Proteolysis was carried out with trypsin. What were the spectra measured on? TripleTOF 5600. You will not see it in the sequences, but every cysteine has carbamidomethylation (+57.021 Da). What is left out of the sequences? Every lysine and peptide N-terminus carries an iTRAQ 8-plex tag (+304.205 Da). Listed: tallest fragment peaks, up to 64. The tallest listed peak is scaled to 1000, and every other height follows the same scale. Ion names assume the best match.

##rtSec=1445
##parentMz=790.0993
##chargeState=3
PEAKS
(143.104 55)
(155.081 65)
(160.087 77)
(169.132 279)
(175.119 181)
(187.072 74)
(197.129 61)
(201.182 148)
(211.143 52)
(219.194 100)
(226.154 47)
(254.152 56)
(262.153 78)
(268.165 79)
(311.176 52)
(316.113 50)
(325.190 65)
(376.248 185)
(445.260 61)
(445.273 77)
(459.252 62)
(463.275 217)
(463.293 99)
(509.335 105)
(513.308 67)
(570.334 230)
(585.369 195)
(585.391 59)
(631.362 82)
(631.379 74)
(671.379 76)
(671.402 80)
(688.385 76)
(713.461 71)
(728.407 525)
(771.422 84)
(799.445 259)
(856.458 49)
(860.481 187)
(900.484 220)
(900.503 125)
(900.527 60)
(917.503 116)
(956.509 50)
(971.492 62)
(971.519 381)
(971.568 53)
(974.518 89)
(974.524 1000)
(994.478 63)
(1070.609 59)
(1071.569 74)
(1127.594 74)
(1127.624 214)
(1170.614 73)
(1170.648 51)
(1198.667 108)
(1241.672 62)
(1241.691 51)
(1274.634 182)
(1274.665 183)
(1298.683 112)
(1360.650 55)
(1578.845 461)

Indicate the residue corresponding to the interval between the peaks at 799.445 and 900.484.
The distance between the peaks is 101.039, which fits the residue mass of threonine (T), 101.048.

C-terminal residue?
Arginine (R).

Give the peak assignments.
175.119 = y1 +R, 513.308 = y5, 570.334 = y6 +G, 671.379 = y7 +T, 728.407 = y8 +G, 799.445 = y9 +A, 900.484 = y10 +T, 971.519 = y11 +A, 1070.609 = y12 +V, 1127.624 = y13 +G, 1198.667 = y14 +A, 376.248 = b1 +A, 463.275 = b2 +S, 631.379 = b4 +PA, 688.385 = b5 +G, 860.481 = b7 +TA, 917.503 = b8 +G, 974.524 = b9 +G, 1071.569 = b10 +P, 1170.648 = b11 +V, 1241.672 = b12 +A, 1298.683 = b13 +G, 445.273 = b2-H2O, 771.422 = b6-H2O, 956.509 = b9-H2O, 155.081 = internal-GP, 169.132 = internal-PV-CO, 197.129 = internal-PV, 254.152 = internal-GPV, 268.165 = internal-PVA

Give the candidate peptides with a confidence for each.
ASPAGTAGGPVAGVATAGTGPVAAR
Probability: 99%